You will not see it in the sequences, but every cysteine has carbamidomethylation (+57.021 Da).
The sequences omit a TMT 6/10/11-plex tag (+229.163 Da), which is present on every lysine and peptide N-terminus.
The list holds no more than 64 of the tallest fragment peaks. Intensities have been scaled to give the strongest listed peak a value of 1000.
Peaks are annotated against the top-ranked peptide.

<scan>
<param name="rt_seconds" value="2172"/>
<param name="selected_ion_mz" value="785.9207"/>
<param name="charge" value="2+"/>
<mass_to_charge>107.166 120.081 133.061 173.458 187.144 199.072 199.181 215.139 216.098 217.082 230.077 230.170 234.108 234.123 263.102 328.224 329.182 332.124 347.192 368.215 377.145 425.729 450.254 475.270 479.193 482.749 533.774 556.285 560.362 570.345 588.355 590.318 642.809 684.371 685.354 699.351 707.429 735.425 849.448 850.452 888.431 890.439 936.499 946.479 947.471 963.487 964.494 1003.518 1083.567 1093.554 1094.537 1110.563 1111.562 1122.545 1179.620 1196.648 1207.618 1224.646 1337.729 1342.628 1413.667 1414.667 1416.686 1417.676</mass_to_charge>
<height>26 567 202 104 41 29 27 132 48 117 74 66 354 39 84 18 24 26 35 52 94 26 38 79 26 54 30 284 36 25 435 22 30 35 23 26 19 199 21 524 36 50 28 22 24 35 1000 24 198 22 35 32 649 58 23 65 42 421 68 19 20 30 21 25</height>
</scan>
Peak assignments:
964.494 → b7
1111.562 → b8
120.081 → F immonium
850.452 → b6
588.355 → b4
1224.646 → b9
234.108 → y2
133.061 → y1
735.425 → b5
1083.567 → a8
215.139 → internal TI
217.082 → y2-NH3
377.145 → internal FDN
263.102 → internal FD
475.270 → b3
230.077 → internal DN
1337.729 → b10
230.170 → tag ion
1196.648 → a9
216.098 → y2-H2O
1207.618 → b9-NH3
187.144 → internal TI-CO
560.362 → a4
1094.537 → b8-NH3
347.192 → y3
936.499 → a7
570.345 → b4-H2O
947.471 → b7-NH3
329.182 → y3-H2O
590.318 → y5-NH3
946.479 → b7-H2O
1093.554 → b8-H2O
707.429 → a5
328.224 → internal LIT
Best hit: SGTIFDNFLITN, firm, 99%
PTMs: only the fixed ones | Chemical formula: C69[13C]4H112N15[15N]O22 | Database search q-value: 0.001 | Taxon: Homo sapiens | Measured neutral mass: 1569.827 Da | Cleavage: one end was not made by the enzyme | Residues the ladder does not order: S1-T3

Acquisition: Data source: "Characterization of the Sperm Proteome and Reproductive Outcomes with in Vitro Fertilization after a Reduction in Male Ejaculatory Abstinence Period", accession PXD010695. The material is from Homo sapiens. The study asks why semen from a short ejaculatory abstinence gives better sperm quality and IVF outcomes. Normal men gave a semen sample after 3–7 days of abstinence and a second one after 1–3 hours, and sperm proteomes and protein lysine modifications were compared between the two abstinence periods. Conditions of this sample: material: sperm from semen; clinical group: normal. Enzyme: trypsin. Instrument used: Orbitrap Fusion. Fragmentation used: HCD.